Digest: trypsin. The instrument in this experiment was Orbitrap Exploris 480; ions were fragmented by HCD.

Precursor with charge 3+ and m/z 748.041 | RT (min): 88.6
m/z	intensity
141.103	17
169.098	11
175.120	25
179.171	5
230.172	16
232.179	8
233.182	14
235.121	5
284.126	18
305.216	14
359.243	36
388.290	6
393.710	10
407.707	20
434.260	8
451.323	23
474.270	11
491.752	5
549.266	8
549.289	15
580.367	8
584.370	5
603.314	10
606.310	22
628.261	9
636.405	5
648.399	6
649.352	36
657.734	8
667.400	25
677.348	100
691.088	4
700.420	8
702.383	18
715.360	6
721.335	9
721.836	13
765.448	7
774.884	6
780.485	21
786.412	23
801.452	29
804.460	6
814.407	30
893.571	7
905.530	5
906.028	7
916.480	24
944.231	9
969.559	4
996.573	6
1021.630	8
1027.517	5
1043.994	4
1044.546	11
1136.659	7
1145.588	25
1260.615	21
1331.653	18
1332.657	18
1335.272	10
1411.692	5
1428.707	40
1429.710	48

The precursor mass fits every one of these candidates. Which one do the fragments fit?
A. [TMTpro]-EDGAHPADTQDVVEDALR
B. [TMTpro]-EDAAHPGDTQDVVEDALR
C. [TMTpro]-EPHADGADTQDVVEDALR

A, peptide [TMTpro]-EDGAHPADTQDVVEDALR. b and y ions with a match: 21 for A, 15 for B and 15 for C.

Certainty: very high, 99%
Fragment annotation:
175.120: y1
359.243: y3
474.270: y4
603.314: y5
702.383: y6
801.452: y7
916.480: y8
1044.546: y9
1145.588: y10
1260.615: y11
1331.653: y12
1428.707: y13
434.260: b1
549.289: b2
606.310: b3
677.348: b4
814.407: b5
407.707: b5^2+
491.752: b7^2+
549.266: b8^2+
721.335: b11^2+
1027.517: y9-17
1411.692: y13-17
649.352: a4
786.412: a5
141.103: int PA-28
169.098: int PA
235.121: int HP
284.126: int PAD
628.261: int PADTQD
305.216: tag ion
721.836: b11^2+ iso1
1332.657: y12 iso1
1429.710: y13 iso1